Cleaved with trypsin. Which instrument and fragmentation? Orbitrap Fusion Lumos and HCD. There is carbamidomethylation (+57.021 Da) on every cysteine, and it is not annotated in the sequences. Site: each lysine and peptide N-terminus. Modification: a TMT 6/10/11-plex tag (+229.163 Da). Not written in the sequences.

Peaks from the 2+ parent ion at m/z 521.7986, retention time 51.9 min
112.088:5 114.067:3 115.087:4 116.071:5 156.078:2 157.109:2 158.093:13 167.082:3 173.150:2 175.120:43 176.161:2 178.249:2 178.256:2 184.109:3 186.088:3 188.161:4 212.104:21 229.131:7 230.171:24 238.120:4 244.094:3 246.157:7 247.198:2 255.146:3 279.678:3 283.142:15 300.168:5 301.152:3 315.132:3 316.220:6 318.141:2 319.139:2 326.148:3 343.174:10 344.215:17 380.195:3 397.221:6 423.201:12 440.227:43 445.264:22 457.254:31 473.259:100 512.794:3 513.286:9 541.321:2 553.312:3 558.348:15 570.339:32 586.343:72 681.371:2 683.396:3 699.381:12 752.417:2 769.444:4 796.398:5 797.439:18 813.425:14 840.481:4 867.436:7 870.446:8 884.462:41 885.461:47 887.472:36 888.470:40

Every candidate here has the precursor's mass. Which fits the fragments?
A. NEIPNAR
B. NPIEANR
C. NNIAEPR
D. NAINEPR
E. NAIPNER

A

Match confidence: almost certain, 99%
Peak assignments:
y(1): 175.12
y(2): 246.16
y(4): 457.25
y(4)^2: 229.13
y(5): 570.34
y(6): 699.38
b(1): 344.22
b(2): 473.26
b(3): 586.34
b(4): 683.40
b(5): 797.44
y(1)-18: 157.11
y(1)-17: 158.09
y(3)-17: 343.17
y(4)-17: 440.23
y(5)-17: 553.31
y(6)-18: 681.37
a(1): 316.22
a(2): 445.26
a(3): 558.35
a(5): 769.44
precursor-18^2: 512.79
precursor-17^2: 513.29
PN-28 internal: 184.11
NA internal: 186.09
PN internal: 212.10
PNA internal: 283.14
imm R-17: 112.09
cleaved tag: 230.17